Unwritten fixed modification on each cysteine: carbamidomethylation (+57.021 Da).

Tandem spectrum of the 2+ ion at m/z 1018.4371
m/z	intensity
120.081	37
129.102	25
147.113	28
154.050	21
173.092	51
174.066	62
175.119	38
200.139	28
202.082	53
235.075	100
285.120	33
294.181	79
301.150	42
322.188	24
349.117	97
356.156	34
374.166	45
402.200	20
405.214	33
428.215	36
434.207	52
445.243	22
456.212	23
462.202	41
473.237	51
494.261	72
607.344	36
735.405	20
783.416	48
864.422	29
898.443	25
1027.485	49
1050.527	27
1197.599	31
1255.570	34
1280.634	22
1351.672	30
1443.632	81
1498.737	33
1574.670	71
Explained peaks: 175.119 [y1+ +R] | 322.188 [y2+ +F] | 783.416 [y6+] | 898.443 [y7+ +D] | 1027.485 [y8+ +E] | 1255.570 [y10+ +NN] | 1443.632 [y12+ +GM] | 1574.670 [y13+ +M] | 235.075 [b2+ +SM(ox)] | 349.117 [b3+ +N] | 462.202 [b4+ +I] | 285.120 [b3-CH4SO+] | 434.207 [a4+] | 120.081 [immonium F]
Candidate peptides:
* SM(ox)NIMGMNNEDFNSIFR	0.99
Theoretical neutral mass: 2034.8598 Da
Error: -0.1 ppm
Cleavages seen: 10 of 16
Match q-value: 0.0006
Stretches of unproven order: S1-M2, G6-M7, F12-I15

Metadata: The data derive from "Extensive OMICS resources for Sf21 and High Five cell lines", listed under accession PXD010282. The study covers Spodoptera frugiperda and Trichoplusia ni. Sample conditions: strain: Sf21; material: cells; extract: tryptic peptides, high pH reversed-phase prefractionated; method: MaxQuant Andromeda peak list, HCD FTMS. The peptides result from digestion with trypsin. The peak lists were processed by MaxQuant, which moves fragments of known charge to their 1+ m/z.